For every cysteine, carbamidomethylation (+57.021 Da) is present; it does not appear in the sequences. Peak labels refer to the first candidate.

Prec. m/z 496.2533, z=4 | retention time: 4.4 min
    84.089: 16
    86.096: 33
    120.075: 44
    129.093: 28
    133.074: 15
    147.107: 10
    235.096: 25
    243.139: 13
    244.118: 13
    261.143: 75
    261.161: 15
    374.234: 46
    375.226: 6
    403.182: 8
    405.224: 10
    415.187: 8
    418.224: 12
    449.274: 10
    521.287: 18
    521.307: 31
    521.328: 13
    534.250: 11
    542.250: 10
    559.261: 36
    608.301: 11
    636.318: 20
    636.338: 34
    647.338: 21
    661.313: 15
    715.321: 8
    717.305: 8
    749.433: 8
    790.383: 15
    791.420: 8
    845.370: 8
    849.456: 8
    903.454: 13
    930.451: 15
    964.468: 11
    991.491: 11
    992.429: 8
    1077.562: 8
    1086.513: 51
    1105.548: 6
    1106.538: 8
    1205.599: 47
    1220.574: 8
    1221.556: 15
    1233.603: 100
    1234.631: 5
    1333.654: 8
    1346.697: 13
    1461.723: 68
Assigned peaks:
86.10	imm(L/I)
261.16	y4 2+
374.23	y3
521.31	y4
542.25	b5-NH3
559.26	b5
608.30	b10-H2O 2+
636.34	y5
647.34	y10-NH3 2+
749.43	y6
1233.60	b10
1346.70	b11
1461.72	b12
Proposed sequence: KLDSDLEREFLDFINK
Conf.: 90%
Modified residues: none
Chemical formula: C89H140N22O29
Monoisotopic mass: 1981.0157 Da
Error: -15.9 ppm
Backbone bonds with an ion: 5 of 15
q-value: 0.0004
Observed mass: 1980.984 Da

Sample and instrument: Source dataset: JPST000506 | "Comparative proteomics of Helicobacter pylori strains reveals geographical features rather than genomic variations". Sample details: organism: Helicobacter pylori. The peptides come from proteins digested with trypsin.